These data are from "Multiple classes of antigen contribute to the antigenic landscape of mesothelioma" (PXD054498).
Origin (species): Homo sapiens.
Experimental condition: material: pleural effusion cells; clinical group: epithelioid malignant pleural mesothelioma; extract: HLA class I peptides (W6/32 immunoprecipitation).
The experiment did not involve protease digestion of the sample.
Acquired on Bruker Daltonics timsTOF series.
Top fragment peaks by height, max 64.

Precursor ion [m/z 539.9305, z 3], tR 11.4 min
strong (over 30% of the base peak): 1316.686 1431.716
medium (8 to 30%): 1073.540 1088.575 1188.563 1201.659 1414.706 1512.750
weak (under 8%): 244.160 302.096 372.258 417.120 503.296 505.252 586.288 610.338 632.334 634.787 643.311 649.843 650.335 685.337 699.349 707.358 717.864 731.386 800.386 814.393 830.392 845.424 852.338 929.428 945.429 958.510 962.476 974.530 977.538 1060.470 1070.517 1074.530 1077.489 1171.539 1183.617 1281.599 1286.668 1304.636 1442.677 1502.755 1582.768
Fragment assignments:
244.16,y2 +PK
372.26,y3 +K
503.30,y4 +M
632.33,y5 +E
731.39,y6 +V
974.53,y8 +SR
1088.58,y9 +N
1201.66,y10 +I
1316.69,y11 +D
1431.72,y12 +D
1502.76,y13 +A
302.10,b3 +DAD
417.12,b4 +D
649.84,y11-H2O^2
650.34,y11-NH3^2
1414.71,y12-NH3
707.36,y12-H2O^2
Ranked matches:
#1 DADDINSRVEMKPK (99%)
Modifications: none | Formula: C66H112N20O25S | Theoretical neutral mass: 1616.7828 Da | Error: -8.1 ppm | Intensity explained: 69% | Cleavages seen: 11 of 13 | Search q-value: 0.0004 | From protein: Aquaporin-1 (AQP1, P29972) | Residues: 256-269 | Stretches of unproven order: S7-R8, P13-K14